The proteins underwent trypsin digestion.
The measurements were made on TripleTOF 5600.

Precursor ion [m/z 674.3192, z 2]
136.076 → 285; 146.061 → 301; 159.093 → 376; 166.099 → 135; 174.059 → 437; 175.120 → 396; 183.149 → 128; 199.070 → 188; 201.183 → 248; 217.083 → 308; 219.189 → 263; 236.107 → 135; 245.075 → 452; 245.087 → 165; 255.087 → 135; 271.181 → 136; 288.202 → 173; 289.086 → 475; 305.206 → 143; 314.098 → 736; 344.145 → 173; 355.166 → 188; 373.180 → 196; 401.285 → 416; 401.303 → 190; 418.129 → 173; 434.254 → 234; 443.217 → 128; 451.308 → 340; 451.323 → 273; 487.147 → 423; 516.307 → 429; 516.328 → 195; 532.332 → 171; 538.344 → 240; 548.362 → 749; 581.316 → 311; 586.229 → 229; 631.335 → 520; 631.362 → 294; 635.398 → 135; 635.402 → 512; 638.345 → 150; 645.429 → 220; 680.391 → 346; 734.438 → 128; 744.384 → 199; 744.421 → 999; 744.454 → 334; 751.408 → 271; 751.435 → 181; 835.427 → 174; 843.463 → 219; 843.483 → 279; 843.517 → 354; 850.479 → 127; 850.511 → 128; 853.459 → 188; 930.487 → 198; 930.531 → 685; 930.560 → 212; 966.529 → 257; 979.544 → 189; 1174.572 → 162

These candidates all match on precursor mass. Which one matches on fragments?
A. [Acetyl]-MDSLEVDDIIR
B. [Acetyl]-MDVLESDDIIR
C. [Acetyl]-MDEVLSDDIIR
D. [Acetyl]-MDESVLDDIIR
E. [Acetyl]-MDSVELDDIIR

Candidate D: [Acetyl]-MDESVLDDIIR. b and y ions with a match: 8 for A, 8 for B, 10 for C, 12 for D and 9 for E.

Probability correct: 99%
Peak identities: a1 (146.061) | b1 (174.059) | y1 (175.120) | y2-17 (271.181) | y2 (288.202) | b2 (289.086) | int(LDD) (344.145) | y3 (401.285) | b3 (418.129) | b4-18 (487.147) | y4 (516.307) | b5-18 (586.229) | y5 (631.335) | y6 (744.421) | y7 (843.483) | y8 (930.531) | y10 (1174.572)